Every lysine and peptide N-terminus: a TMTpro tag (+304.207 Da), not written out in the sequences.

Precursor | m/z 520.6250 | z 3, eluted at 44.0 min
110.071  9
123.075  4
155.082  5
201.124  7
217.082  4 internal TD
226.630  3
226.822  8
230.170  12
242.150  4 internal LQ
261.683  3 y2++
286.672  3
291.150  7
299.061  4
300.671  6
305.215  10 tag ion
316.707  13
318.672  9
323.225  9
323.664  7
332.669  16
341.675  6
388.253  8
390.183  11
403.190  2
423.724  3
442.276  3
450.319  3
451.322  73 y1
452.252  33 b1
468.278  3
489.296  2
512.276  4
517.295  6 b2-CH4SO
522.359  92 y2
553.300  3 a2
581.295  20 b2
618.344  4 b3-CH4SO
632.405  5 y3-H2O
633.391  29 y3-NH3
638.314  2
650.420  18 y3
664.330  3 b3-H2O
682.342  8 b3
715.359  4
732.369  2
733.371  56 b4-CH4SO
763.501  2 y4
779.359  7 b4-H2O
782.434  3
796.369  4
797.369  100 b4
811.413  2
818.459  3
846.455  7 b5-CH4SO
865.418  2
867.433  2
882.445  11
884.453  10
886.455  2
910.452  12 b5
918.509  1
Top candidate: M[+15.9949]ETDLQAK
Confidence: very high
Bonds covered: 7 of 7
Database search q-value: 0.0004
Precursor neutral mass: 1558.853 Da

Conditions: Digestion of the proteins employed trypsin. Analysis was carried out on Orbitrap Fusion Lumos.